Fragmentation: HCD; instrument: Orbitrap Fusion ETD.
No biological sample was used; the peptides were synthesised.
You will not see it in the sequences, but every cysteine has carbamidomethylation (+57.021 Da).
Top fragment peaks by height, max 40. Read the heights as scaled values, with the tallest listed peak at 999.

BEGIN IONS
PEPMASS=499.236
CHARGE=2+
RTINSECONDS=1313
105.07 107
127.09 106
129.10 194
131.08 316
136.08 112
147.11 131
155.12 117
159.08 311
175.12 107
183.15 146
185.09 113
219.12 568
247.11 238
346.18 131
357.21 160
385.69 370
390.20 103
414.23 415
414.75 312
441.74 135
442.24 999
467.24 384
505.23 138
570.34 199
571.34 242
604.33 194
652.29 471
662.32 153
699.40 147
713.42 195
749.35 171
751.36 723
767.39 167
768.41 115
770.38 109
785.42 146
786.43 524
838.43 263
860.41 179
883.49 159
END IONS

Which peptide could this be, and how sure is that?
1. M[Oxidation]VVFDNEK 99%

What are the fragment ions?
129.10 y1-H2O | 147.11 y1 | 219.12 a2 | 247.11 b2 | 346.18 b3 | 390.20 y3 | 467.24 precursor-CH4SO^2+ | 505.23 y4 | 652.29 y5 | 751.36 y6

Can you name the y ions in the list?
y1, y3, y4, y5 and y6.